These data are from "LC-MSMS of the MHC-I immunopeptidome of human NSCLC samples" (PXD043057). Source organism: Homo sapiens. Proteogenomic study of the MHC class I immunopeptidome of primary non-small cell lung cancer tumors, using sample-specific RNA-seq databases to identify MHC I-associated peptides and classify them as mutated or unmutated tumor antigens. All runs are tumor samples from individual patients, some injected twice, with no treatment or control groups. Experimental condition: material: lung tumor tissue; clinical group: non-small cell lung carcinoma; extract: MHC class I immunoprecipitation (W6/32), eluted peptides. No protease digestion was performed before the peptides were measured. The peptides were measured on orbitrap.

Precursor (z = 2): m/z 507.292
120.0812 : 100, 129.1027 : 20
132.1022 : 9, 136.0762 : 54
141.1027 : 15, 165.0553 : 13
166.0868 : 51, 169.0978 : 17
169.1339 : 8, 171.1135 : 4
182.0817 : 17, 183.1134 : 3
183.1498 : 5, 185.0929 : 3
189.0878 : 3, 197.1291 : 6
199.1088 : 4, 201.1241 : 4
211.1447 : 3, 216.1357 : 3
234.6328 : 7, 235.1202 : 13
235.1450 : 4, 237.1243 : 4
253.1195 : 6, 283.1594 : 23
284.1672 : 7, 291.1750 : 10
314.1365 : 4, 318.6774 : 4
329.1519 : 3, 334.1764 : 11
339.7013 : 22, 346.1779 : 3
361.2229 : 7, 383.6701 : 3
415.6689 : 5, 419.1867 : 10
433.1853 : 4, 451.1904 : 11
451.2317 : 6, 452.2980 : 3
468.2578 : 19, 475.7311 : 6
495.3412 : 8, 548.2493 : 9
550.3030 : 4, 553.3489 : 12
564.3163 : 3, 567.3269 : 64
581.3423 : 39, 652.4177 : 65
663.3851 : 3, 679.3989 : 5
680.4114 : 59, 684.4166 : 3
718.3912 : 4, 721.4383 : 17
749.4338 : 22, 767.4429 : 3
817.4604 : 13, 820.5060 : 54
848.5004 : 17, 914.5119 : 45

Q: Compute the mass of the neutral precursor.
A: 1012.569 Da, calculated as (m/z − 1.00728) × 2.

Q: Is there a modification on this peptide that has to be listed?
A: The answer is no.

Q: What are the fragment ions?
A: y1 at 166.0868; y2 at 237.1243; y3 at 334.1764; y6 at 718.3912; y7 at 817.4604; y8 at 914.5119; b2 at 197.1291; b4 at 452.2980; b5 at 567.3269; b5^2 at 284.1672; b6 at 680.4114; b8 at 848.5004; b5-NH3 at 550.3030; b6-NH3 at 663.3851; a2 at 169.1339; a6 at 652.4177; a8 at 820.5060; int(PA-CO) at 141.1027; int(PA) at 169.0978; int(IP-CO) at 183.1498; int(IP) at 211.1447; int(PVRD) at 468.2578; int(PVRDI) at 581.3423; imm F at 120.0812

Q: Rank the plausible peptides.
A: VPVRDIPAF
Reliability: 0.99

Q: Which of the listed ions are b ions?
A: b2, b4, b5, b6 and b8.

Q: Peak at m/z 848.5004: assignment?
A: That peak, m/z 848.5004, is b8: the first 8 residues (VPVRDIPA), charge 1+.